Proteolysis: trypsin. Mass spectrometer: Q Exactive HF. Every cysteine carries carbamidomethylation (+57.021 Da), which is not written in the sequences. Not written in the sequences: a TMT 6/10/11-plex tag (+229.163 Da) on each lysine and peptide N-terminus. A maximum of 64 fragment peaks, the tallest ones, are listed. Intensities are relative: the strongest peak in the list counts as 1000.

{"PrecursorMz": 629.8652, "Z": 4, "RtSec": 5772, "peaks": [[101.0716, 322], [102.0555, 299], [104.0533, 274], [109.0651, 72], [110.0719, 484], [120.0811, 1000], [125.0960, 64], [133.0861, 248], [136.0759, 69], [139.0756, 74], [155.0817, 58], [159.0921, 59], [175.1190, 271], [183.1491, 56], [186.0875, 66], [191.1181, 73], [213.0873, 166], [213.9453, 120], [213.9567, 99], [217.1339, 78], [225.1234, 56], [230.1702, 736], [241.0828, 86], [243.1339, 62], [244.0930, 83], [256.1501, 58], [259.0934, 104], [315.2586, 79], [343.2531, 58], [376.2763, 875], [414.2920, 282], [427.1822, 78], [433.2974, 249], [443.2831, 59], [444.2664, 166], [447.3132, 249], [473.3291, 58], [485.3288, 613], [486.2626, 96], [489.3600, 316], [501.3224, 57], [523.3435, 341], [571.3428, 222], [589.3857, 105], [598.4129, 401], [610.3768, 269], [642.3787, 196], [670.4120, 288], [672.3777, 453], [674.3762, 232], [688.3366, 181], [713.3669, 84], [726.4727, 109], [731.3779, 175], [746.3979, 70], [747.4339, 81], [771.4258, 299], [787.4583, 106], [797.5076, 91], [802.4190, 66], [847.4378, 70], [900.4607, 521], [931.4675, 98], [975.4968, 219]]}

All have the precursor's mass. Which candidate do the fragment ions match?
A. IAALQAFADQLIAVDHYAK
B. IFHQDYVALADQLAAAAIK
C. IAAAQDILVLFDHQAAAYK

A, which is IAALQAFADQLIAVDHYAK. In terms of matched b and y ions, the counts are 10 for A, 3 for B and 6 for C.

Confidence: confident
Marked peaks: 101.0716 = Imm-Q | 110.0719 = Imm-H | 120.0811 = Imm-F | 136.0759 = Imm-Y | 230.1702 = cleaved tag | 315.2586 = a1 | 343.2531 = b1 | 376.2763 = y1 | 414.2920 = b2 | 447.3132 = y2 | 485.3288 = b3 | 598.4129 = b4 | 610.3768 = y3 | 726.4727 = b5 | 747.4339 = y4 | 797.5076 = b6